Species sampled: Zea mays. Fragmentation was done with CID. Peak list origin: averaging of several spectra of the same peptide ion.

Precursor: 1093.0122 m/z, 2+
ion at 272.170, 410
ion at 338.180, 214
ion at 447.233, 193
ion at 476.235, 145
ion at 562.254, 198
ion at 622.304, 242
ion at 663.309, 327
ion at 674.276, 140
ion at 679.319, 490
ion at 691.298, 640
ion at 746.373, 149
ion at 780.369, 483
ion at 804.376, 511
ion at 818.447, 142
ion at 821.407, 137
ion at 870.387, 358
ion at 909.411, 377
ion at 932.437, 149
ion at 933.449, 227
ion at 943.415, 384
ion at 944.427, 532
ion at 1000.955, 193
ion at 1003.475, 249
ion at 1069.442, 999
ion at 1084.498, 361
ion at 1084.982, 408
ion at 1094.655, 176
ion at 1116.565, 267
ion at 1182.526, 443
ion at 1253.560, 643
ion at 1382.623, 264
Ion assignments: 272.170 (a2) | 338.180 (y2) | 447.233 (b3) | 562.254 (b4) | 622.304 (y4) | 663.309 (a5) | 679.319 (y5) | 691.298 (b5) | 780.369 (y6) | 804.376 (b6) | 909.411 (y7) | 932.437 (b7) | 943.415 (y15²⁺) | 1003.475 (b8) | 1069.442 (y8) | 1084.498 (precursor-NH3²⁺) | 1084.982 (precursor-NH3²⁺ isotope) | 1116.565 (b9) | 1182.526 (y9) | 1253.560 (y10)
Proposed peptide: WIFDELQAIC(cam)ETGFHYR (firm, 99%)
PTMs: carbamidomethylation on C10; Calculated monoisotopic mass: 2184.0099 Da; Backbone bonds with an ion: 13 of 16